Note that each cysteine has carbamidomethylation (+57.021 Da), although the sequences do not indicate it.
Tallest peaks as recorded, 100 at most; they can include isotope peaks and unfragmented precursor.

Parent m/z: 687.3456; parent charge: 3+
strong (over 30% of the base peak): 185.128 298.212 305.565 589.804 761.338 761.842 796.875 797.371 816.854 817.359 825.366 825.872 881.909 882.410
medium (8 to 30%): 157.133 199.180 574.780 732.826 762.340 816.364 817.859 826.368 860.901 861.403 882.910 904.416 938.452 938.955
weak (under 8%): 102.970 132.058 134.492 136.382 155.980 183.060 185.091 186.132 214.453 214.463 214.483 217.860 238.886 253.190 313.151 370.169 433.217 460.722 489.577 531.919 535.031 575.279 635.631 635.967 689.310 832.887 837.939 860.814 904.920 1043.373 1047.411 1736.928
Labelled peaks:
157.133 a2
185.128 b2
186.132 b2 13C
298.212 b3
433.217 y4
460.722 y8++
574.780 y10++
575.279 y10++ 13C
689.310 y12++
732.826 y13++
761.338 y14++
761.842 y14++ 13C
762.340 y14++ 13C2
816.364 y15-H2O++
816.854 y15-NH3++
817.359 y15-NH3++ 13C
817.859 y15-NH3++ 13C2
825.366 y15++
825.872 y15++ 13C
826.368 y15++ 13C2
881.909 y16++
882.410 y16++ 13C
882.910 y16++ 13C2
938.452 y17++
938.955 y17++ 13C
First choice: ALLIQGSNDVEMRAEGNSR (secure, 99%)
Modifications: none
Molecular formula: C83H142N28O31S
Share of listed intensity explained: 63%
Taxon: Mus musculus
Neutral mass: 2059.015 Da

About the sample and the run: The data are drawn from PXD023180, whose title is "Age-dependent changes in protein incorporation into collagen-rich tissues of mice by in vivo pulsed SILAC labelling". Derived from Mus musculus. Conditions of this sample: treatment: pulsed SILAC heavy lysine diet. The proteins had been digested by trypsin. Fragmentation = HCD.